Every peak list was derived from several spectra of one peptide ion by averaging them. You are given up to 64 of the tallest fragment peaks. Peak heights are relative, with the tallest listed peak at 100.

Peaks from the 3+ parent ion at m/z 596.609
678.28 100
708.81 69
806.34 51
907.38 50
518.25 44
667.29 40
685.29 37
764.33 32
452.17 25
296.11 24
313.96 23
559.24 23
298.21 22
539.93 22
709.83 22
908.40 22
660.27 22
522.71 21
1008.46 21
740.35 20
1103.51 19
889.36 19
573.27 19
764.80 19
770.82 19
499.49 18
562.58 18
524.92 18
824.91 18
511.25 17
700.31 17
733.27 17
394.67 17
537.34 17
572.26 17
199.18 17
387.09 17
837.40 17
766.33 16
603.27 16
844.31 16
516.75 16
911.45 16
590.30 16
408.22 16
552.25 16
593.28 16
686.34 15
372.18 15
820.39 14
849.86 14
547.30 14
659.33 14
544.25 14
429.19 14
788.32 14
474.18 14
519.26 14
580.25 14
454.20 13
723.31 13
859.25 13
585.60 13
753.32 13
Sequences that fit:
#1 ELEPESPVTQC[+57.0215]DLDR [90%]
Formula: C73H118N20O30S
Matched intensity: 43%
Backbone bonds with an ion: 6 of 14
What each peak is: 518.25 y4; 678.28 y5 +C[+57.0215]; 806.34 y6 +Q; 907.38 y7 +T; 454.20 y7²⁺; 1103.51 y9 +PV; 552.25 y9²⁺; 708.81 y12²⁺ +PES; 372.18 b3 +ELE; 685.29 b6 +PES; 660.27 y5-H2O; 788.32 y6-H2O; 394.67 y6-H2O²⁺; 889.36 y7-H2O; 700.31 y12-NH3²⁺; 580.25 b5-H2O; 667.29 b6-H2O; 764.33 b7-H2O; 519.26 y4 M+1

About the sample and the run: The sample was obtained from Zea mays. Dissociation method: CID.